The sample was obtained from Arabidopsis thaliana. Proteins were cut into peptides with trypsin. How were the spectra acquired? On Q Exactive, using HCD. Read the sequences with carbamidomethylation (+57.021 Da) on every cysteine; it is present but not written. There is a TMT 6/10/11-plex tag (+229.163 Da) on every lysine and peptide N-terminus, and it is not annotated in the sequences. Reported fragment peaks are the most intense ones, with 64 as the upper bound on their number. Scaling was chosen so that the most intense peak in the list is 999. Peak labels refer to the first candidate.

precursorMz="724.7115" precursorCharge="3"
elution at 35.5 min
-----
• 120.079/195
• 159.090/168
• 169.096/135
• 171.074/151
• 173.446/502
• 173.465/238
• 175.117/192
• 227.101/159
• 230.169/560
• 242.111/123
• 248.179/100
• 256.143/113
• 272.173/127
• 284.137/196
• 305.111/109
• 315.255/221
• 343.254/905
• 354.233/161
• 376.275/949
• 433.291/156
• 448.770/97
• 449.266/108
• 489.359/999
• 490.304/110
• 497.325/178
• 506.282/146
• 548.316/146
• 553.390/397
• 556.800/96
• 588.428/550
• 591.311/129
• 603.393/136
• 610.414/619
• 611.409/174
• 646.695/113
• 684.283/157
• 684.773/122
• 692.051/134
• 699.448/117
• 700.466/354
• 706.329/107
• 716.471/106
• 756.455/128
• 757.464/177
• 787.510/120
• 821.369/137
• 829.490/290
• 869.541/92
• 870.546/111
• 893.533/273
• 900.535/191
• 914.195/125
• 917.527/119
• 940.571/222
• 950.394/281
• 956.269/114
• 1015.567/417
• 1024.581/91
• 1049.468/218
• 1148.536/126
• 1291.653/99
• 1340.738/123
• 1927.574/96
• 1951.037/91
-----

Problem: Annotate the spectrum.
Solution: [(159.090, "imm. W"), (175.117, "y_1"), (230.169, "tag ion"), (497.325, "b_3"), (591.311, "y_5"), (610.414, "b_4"), (706.329, "y_6"), (821.369, "y_7"), (893.533, "b_6"), (950.394, "y_8"), (1024.581, "b_7"), (1049.468, "y_9"), (1148.536, "y_10")]

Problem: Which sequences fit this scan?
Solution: {"GPILPWMVVEDDESSLR": "99%"}

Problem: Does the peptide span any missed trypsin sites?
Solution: Count: 0.

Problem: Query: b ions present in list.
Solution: b3, b4, b6 and b7.

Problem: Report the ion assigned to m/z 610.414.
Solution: m/z 610.414 is b_4: the first 4 residues (GPIL), charge 1+.